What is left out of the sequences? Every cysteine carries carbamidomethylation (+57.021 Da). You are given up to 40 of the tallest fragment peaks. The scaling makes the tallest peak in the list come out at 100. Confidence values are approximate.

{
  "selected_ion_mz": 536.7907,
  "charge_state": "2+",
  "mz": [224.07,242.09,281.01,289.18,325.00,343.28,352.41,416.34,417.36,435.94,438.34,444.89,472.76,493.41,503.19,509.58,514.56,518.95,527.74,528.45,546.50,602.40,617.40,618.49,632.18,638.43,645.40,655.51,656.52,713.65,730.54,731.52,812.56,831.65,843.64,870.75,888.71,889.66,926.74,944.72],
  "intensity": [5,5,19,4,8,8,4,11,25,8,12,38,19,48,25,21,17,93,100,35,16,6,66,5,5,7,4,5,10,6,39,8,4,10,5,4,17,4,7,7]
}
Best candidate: SPGTLAENRK (confidence 0.99)
Modified residues: none | Chemical formula: C44H77N15O16 | Explained intensity: 64% | Backbone bonds with an ion: 8 of 9 | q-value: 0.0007 | Protein match: SsrA-binding protein (smpB, A6QF90) | Protein positions: 6-15 | Species: Staphylococcus aureus | Neutral mass: 1071.567 Da | Stretches of unproven order: N8-R9
Annotated peaks: 417.36 -> y3+; 546.50 -> y4+; 617.40 -> y5+; 730.54 -> y6+; 831.65 -> y7+; 416.34 -> y7++; 888.71 -> y8+; 444.89 -> y8++; 493.41 -> y9++; 242.09 -> b3+; 343.28 -> b4+; 656.52 -> b7+; 926.74 -> b9+; 713.65 -> y6-NH3+; 870.75 -> y8-H2O+; 435.94 -> y8-H2O++; 438.34 -> b5-H2O+; 509.58 -> b6-H2O+; 638.43 -> b7-H2O+; 527.74 -> p-H2O++; 618.49 -> y5+ 13C; 731.52 -> y6+ 13C; 889.66 -> y8+ 13C

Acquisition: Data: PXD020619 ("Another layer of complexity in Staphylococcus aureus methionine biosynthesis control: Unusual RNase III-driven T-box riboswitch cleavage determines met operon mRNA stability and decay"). The specimen is from Staphylococcus aureus subsp. aureus str. Newman. Sample conditions: strain: Newman; material: cells; medium: chemically defined medium without methionine; treatment: methionine addition after methionine deprivation; dose: 10 mM methionine. Enzyme used for proteolysis: trypsin. The fragment scans are low resolution (about ±0.5 m/z).